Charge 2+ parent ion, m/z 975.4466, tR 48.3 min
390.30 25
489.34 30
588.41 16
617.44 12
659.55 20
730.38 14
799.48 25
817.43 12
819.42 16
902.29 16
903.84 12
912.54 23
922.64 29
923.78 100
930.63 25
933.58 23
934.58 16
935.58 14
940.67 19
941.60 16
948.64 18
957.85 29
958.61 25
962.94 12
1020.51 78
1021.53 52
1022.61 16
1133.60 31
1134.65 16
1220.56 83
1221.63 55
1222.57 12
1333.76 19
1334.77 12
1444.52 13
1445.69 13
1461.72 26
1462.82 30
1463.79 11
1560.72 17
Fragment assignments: 390.30 = y3+, 489.34 = y4+, 588.41 = y5+, 617.44 = b5+, 659.55 = y6+, 730.38 = b6+, 799.48 = b7-H2O+, 817.43 = b7+, 819.42 = y7+, 912.54 = b8-H2O+, 930.63 = b8+, 933.58 = y8+, 934.58 = y8+ M+1, 1020.51 = y9+, 1021.53 = y9+ M+1, 1133.60 = y10+, 1134.65 = y10+ M+1, 1220.56 = y11+, 1221.63 = y11+ M+1, 1333.76 = y12+, 1334.77 = y12+ M+1, 1461.72 = b13+, 1462.82 = y13+, 1463.79 = y13+ M+1, 1560.72 = b14+
Peptide: C[Propionamide]PTDELSLSNC[Carbamidomethyl]AVVNEK
Estimated probability: 50%
Also possible: other (50%)
Precursor neutral mass: 1948.879 Da

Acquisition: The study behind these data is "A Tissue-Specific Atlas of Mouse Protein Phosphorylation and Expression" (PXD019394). Organism: Mus musculus. Digestion: trypsin. MS/MS on LTQ Orbitrap, fragmentation by CID. Expect fragment mass errors of up to 0.5 m/z.